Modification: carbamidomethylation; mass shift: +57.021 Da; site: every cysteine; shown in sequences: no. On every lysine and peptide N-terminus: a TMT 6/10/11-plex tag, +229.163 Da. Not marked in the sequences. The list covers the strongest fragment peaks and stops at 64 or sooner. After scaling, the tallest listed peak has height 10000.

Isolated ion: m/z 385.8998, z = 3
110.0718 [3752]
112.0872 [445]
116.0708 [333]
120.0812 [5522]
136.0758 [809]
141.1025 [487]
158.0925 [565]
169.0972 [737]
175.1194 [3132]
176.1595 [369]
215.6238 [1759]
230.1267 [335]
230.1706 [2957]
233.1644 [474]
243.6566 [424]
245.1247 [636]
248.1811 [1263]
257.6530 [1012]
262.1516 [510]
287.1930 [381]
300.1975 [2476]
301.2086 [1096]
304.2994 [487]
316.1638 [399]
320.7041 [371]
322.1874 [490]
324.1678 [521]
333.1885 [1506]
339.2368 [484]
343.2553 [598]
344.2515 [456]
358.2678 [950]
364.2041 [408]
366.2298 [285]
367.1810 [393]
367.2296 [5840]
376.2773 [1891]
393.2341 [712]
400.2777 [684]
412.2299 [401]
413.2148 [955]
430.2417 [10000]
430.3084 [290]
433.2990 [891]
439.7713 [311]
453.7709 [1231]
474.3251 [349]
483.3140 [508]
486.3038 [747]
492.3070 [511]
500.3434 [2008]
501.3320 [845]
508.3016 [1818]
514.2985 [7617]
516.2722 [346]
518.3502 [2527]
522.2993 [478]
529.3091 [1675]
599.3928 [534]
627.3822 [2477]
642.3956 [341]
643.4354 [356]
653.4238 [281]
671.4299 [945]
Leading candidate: HFIVPASR
Match confidence: 0.99
Lower-ranked matches: none
PTMs: only the fixed ones | Molecular formula: C51[13C]4H87N14[15N]O12 | Monoisotopic mass: 1154.6763 Da | Mass error: +1.1 ppm | Bonds covered: 7 of 7 | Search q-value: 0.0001 | From protein: Centromere protein V (Cenpv, D4A9A3) | Position in protein: 159-166 | Precursor neutral mass: 1154.678 Da
Identified fragments:
mz,ion
175.12,y1
262.15,y2
333.19,y3
430.24,y4
215.62,y4(2+)
529.31,y5
642.40,y6
367.23,b1
514.30,b2
257.65,b2(2+)
627.38,b3
158.09,y1-NH3
245.12,y2-NH3
316.16,y3-NH3
412.23,y4-H2O
413.21,y4-NH3
339.24,a1
486.30,a2
599.39,a3
141.10,int(PA-CO)
169.10,int(PA)
110.07,H immonium
112.09,R-NH3 immonium
120.08,F immonium
230.17,tag ion

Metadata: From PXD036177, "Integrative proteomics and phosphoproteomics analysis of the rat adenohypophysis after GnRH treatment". Material from Rattus norvegicus was analysed. Sample conditions: material: adenohypophysis; multiplexed conditions: negative control and GnRH (gonadorelin) treated. enzyme=trypsin. Recorded with HCD fragmentation (instrument: Q Exactive HF).